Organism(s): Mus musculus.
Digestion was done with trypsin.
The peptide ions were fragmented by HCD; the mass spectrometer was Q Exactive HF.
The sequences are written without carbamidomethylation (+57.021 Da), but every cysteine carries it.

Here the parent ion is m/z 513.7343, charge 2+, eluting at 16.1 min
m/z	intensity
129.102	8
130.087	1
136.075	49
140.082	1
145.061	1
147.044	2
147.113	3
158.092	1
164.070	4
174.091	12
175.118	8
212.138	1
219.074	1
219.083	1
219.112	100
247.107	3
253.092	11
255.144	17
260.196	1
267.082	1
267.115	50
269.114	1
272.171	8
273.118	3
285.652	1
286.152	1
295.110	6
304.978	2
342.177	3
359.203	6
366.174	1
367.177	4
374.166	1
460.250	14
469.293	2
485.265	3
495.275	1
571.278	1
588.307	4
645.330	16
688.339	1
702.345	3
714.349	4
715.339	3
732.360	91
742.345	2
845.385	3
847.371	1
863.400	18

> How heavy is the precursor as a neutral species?
The calculation (m/z − 1.00728) × 2 returns 1025.454 Da.

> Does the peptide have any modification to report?
None.

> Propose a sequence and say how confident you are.
YMSGQTSPR
Probability: 99%
Runners-up: none in contention

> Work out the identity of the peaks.
175.118: y1; 272.171: y2; 359.203: y3; 460.250: y4; 588.307: y5; 645.330: y6; 732.360: y7; 863.400: y8; 295.110: b2; 158.092: y1-NH3; 255.144: y2-NH3; 342.177: y3-NH3; 571.278: y5-NH3; 285.652: y5-H2O^2+; 714.349: y7-H2O; 715.339: y7-NH3; 845.385: y8-H2O; 267.115: a2; 145.061: internal-SG; 273.118: internal-SGQ; 374.166: internal-SGQT; 136.075: imm. Y

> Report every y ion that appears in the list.
y1, y2, y3, y4, y5, y6, y7 and y8.